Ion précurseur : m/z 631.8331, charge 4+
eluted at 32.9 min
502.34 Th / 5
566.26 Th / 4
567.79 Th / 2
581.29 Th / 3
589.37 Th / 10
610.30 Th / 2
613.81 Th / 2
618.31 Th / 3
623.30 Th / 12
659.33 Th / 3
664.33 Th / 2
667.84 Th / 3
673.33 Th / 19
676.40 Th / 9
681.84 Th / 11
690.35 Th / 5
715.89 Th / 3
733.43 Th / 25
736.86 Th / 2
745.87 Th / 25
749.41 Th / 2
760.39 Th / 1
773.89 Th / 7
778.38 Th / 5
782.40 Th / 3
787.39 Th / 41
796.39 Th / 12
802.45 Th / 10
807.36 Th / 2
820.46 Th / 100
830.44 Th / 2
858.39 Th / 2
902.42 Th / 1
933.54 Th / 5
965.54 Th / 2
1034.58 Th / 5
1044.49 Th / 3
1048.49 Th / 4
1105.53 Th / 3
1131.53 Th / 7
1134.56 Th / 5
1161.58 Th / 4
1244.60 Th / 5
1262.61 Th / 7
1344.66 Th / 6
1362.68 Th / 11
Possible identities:
  DITLSSVHHDGTVQTISGSSTILR	0.90
Calculated monoisotopic mass: 2523.2929 Da | Precursor mass error: +4.1 ppm | Bond coverage: 9 of 23 | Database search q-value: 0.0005 | Observed mass: 2523.303 Da | Residues whose order the peaks leave open: D1-D10, G11-V13, T21-R24
Peak annotations: y4 at 502.34, y5 at 589.37, b12-H2O^2 at 623.30, y6 at 676.40, b13^2 at 681.84, y7 at 733.43, b14-H2O^2 at 736.86, b14^2 at 745.87, b15-H2O^2 at 787.39, b15^2 at 796.39, y8-H2O at 802.45, y8 at 820.46, y9 at 933.54, y10 at 1034.58, b10 at 1105.53, b13-H2O at 1344.66, b13 at 1362.68

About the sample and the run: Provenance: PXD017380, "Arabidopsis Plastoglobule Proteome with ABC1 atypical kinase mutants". The sample under study is from Arabidopsis thaliana. The sample: strain: Col-0; time: 2.5 weeks growth; medium: soil, 16 hour photoperiod. Proteolysis: trypsin. Instrument used: Q Exactive.